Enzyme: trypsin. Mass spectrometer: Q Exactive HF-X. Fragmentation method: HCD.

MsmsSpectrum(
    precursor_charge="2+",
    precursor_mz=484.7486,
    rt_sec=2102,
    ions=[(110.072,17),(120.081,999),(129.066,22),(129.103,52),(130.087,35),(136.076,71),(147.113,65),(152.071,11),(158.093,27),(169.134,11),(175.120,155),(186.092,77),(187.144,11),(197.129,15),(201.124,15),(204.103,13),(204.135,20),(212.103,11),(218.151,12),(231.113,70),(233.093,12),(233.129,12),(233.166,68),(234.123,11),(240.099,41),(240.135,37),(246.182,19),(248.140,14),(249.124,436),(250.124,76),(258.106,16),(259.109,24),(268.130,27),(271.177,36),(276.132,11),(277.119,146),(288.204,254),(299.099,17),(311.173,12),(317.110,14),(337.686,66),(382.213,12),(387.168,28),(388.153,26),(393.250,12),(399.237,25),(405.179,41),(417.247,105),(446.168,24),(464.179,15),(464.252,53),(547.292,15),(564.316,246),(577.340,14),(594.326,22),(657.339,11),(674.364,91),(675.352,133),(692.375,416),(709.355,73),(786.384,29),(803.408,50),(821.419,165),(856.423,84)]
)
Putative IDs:
1. FEQFELR (very strong)
Mods: none | Chemical formula: C45H65N11O13 | Monoisotopic mass: 967.4763 Da | Intensity explained: 73% | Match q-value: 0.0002 | Stretches of unproven order: none
Peak annotations:
120.081,F immonium
158.093,y1-NH3
175.120,y1
249.124,a2
259.109,b2-H2O
271.177,y2-NH3
277.119,b2
288.204,y2
337.686,y5-H2O++
387.168,b3-H2O
388.153,b3-NH3
399.237,y3-H2O
405.179,b3
417.247,y3
547.292,y4-NH3
564.316,y4
674.364,y5-H2O
675.352,y5-NH3
692.375,y5
803.408,y6-H2O
821.419,y6